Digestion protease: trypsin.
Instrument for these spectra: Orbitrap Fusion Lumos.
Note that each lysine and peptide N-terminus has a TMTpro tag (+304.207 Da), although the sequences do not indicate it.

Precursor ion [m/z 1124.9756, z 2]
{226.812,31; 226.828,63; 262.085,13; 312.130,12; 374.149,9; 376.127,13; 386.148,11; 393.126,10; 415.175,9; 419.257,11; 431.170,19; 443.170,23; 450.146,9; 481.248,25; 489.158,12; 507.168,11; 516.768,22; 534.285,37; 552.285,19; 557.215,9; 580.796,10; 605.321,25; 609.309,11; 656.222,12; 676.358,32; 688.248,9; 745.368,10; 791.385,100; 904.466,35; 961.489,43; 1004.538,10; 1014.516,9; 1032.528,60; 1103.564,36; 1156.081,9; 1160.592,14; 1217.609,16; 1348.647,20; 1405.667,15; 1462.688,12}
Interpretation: NDAADLGAAGGMGGMGGMGGM(ox)M
Certainty: medium, 75%
Other possibilities: NDAADLGAAGGMGGMGGM(ox)GGMM - very low, 20%
Positional isomers that this scan does not fully resolve.
Observed mass: 2247.937 Da
Fragment annotation under the best match:
y7	656.22
b1 +N	419.26
b2 +D	534.29
b3 +A	605.32
b4 +A	676.36
b5 +D	791.39
b6 +L	904.47
b7 +G	961.49
b8 +A	1032.53
b9 +A	1103.56
b10 +G	1160.59
b11 +G	1217.61
b12 +M	1348.65
b13 +G	1405.67
b14 +G	1462.69
y4-H2O	393.13
b8-H2O	1014.52
a8	1004.54
internal-GGM(ox)	262.09